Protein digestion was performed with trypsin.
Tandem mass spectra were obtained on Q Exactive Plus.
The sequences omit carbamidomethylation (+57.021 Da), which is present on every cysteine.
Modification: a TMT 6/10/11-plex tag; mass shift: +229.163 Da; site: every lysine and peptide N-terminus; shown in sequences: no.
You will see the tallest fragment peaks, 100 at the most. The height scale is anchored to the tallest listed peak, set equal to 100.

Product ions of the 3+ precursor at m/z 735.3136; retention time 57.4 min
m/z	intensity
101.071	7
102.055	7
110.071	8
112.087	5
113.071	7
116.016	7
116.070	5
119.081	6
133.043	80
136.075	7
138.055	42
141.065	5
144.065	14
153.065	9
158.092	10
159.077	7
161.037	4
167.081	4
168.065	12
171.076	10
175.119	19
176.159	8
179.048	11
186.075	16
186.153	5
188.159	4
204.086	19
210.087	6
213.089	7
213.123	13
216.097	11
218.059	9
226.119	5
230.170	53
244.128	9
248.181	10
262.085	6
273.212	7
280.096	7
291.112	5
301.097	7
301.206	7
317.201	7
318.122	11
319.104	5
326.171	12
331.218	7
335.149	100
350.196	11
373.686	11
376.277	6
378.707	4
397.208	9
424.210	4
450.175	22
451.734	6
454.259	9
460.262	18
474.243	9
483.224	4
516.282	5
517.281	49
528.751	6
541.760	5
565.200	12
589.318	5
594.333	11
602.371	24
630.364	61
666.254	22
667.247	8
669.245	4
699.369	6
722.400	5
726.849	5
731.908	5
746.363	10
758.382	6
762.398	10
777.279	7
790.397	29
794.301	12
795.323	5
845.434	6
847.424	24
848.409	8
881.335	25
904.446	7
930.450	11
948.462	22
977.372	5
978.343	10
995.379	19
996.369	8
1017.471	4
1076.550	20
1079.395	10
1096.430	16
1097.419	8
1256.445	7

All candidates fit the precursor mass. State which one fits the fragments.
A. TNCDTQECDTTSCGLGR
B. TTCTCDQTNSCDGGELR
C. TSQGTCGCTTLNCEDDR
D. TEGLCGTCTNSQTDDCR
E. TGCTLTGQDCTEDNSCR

The answer is D, TEGLCGTCTNSQTDDCR. Count the b and y ions that match: 2 for A, 2 for B, 2 for C, 17 for D and 5 for E.

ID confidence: near certain
Annotated peaks:
101.071 → imm Q
102.055 → imm E
112.087 → imm R-NH3
133.043 → imm C(cam)
141.065 → int GT-H2O
158.092 → y1-NH3
159.077 → int GT
175.119 → y1
216.097 → int TN
218.059 → int CG
230.170 → whole tag
262.085 → int TC
301.097 → int CGT-H2O
318.122 → y2-NH3
319.104 → int CGT
331.218 → b1
335.149 → y2
450.175 → y3
460.262 → b2
517.281 → b3
565.200 → y4
602.371 → a4
630.364 → b4
666.254 → y5
762.398 → a5
777.279 → y6-NH3
790.397 → b5
794.301 → y6
847.424 → b6
881.335 → y7
930.450 → b7-H2O
948.462 → b7
977.372 → y8-H2O
978.343 → y8-NH3
995.379 → y8
1079.395 → y9-NH3
1096.430 → y9
1256.445 → y10